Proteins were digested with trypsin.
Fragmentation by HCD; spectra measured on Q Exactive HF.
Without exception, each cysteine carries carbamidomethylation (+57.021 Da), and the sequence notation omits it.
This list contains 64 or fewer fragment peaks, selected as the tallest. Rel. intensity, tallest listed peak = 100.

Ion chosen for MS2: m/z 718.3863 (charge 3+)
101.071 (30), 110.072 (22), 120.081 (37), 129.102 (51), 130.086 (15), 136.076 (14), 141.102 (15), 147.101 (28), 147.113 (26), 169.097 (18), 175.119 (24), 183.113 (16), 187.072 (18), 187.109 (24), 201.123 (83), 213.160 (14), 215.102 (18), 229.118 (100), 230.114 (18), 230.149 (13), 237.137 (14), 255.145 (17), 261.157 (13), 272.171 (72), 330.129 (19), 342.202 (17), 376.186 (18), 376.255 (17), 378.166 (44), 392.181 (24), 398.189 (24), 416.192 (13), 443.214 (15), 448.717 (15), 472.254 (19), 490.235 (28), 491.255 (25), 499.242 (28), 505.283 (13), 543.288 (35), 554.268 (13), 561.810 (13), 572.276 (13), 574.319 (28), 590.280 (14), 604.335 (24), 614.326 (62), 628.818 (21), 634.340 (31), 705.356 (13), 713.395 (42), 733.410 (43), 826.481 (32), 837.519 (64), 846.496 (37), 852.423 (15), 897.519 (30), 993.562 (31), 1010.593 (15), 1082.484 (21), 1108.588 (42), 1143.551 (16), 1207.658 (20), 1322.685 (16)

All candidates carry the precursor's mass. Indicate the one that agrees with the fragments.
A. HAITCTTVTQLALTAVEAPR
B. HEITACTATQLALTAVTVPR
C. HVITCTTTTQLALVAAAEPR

It's C: HVITCTTTTQLALVAAAEPR.

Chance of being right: 0.99
Peaks accounted for: 175.119 -> y1, 272.171 -> y2, 472.254 -> y4, 543.288 -> y5, 614.326 -> y6, 713.395 -> y7, 826.481 -> y8, 897.519 -> y9, 1010.593 -> y10, 237.137 -> b2, 1143.551 -> b10, 572.276 -> b10 2+, 628.818 -> b11 2+, 255.145 -> y2-NH3, 993.562 -> y10-NH3, 398.189 -> b7-H2O 2+, 448.717 -> b8-H2O 2+, 499.242 -> b9-H2O 2+, 101.071 -> imm Q, 110.072 -> imm H